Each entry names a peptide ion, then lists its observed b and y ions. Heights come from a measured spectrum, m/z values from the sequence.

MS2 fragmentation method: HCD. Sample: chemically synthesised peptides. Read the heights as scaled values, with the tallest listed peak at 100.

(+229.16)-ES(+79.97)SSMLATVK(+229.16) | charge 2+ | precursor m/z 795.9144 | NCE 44
359.213,46% b1
376.276,100% y1
475.344,20% y2
576.392,22% y3
647.429,20% y4

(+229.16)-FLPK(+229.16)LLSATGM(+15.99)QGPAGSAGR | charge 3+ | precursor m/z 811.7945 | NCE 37
175.119,29% y1
232.140,10% y2
303.178,17% y3
308.164,6% y7²⁺
377.239,100% b1
390.210,8% y4
447.231,20% y5
472.820,45% b4²⁺
490.323,92% b2
518.268,7% y6
529.362,74% b5²⁺
585.904,85% b6²⁺
615.321,29% y7
629.420,62% b7²⁺
664.939,38% b8²⁺
672.342,48% y8
715.463,32% b9²⁺
743.974,37% b10²⁺
800.401,22% y9
817.491,9% b11²⁺
881.521,7% b12²⁺
910.031,6% b13²⁺
944.633,4% b4
972.530,17% y18²⁺
1004.458,4% y11
1029.072,7% y19²⁺
1057.717,6% b5
1105.505,7% y12
1170.802,3% b6
1263.575,5% y14
1376.659,3% y15

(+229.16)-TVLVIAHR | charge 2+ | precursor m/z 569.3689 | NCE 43
175.119,100% y1
312.178,14% y2
331.218,32% b1
383.215,11% y3
430.286,41% b2
482.313,2% b7²⁺
496.299,9% y4
543.370,74% b3
595.367,10% y5
642.439,82% b4
708.452,13% y6
755.523,37% b5
807.520,12% y7
826.560,20% b6

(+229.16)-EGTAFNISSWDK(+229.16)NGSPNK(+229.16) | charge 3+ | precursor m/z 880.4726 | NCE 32
359.213,27% b1
376.276,29% y1
416.234,9% b2
490.319,2% y2
517.282,16% b3
587.371,49% y3
588.319,11% b4
601.867,100% y7²⁺
659.380,7% y8²⁺
674.403,9% y4
731.425,18% y5
735.387,11% b5
752.420,7% y9²⁺
795.936,9% y10²⁺
839.452,13% y11²⁺
845.468,18% y6
849.430,31% b6
895.994,7% y12²⁺
897.975,4% b12²⁺
953.015,7% y13²⁺
954.996,4% b13²⁺
962.514,13% b7
1027.023,16% b15²⁺
1049.547,7% b8
1437.685,9% b11

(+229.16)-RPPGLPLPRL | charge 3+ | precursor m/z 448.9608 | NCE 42
132.102,6% y1
193.639,8% b1²⁺
242.166,6% b2²⁺
288.203,3% y2
290.692,3% b3²⁺
298.200,6% y5²⁺
319.203,37% b4²⁺
375.745,89% b5²⁺
385.256,69% y3
386.271,21% b1
424.271,98% b6²⁺
480.305,6% y9²⁺
480.813,55% b7²⁺
498.340,19% y4
529.340,5% b8²⁺
595.393,100% y5
637.398,8% b4
708.477,5% y6
750.482,18% b5
765.498,6% y7
847.535,8% b6
862.551,8% y8
959.604,15% y9
960.619,6% b7

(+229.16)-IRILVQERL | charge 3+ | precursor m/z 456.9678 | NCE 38
132.102,12% y1
250.181,100% b2²⁺
288.203,38% y2
343.254,38% b1
363.265,38% b4²⁺
412.800,50% b5²⁺
417.246,25% y3
476.829,88% b6²⁺
541.350,75% b7²⁺
545.304,88% y4
644.373,75% y5
757.457,38% y6
870.541,12% y7